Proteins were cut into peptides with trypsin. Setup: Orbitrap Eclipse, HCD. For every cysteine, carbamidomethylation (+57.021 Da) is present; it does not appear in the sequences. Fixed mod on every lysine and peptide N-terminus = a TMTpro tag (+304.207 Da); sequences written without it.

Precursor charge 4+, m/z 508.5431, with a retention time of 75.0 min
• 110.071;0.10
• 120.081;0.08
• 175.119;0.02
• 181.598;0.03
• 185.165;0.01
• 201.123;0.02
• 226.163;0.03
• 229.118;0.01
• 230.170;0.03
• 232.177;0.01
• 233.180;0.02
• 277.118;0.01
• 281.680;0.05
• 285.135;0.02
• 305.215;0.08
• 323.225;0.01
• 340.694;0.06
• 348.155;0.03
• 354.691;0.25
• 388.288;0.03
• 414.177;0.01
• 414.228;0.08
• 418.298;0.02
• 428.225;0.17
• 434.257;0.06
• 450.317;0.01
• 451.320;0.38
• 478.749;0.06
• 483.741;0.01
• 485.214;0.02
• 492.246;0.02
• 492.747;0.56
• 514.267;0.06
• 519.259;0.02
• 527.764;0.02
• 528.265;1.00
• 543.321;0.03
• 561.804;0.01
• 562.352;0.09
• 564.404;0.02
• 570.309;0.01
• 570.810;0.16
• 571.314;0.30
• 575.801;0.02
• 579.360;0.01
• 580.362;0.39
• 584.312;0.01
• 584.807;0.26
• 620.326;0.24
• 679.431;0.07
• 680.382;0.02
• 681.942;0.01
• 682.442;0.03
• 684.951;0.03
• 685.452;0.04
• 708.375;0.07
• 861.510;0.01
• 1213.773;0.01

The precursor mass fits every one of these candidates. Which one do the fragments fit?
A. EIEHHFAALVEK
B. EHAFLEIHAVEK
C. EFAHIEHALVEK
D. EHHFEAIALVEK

Which one? D, EHHFEAIALVEK.

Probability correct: 0.99
Assigned peaks: 110.071: imm H; 120.081: imm F; 201.123: internal-VE-CO; 226.163: y1^2; 229.118: internal-VE; 277.118: internal-FE; 281.680: y2-H2O^2; 285.135: internal-HF; 305.215: whole tag; 348.155: internal-FEA; 354.691: b3^2; 414.177: internal-HFE; 428.225: b4^2; 434.257: b1; 451.320: y1; 483.741: b5-H2O^2; 485.214: internal-HFEA; 492.747: b5^2; 519.259: b6-H2O^2; 528.265: b6^2; 543.321: a2; 562.352: y2-H2O; 571.314: b2; 575.801: b7-H2O^2; 580.362: y2; 584.807: b7^2; 620.326: b8^2; 679.431: y3; 680.382: a3; 708.375: b3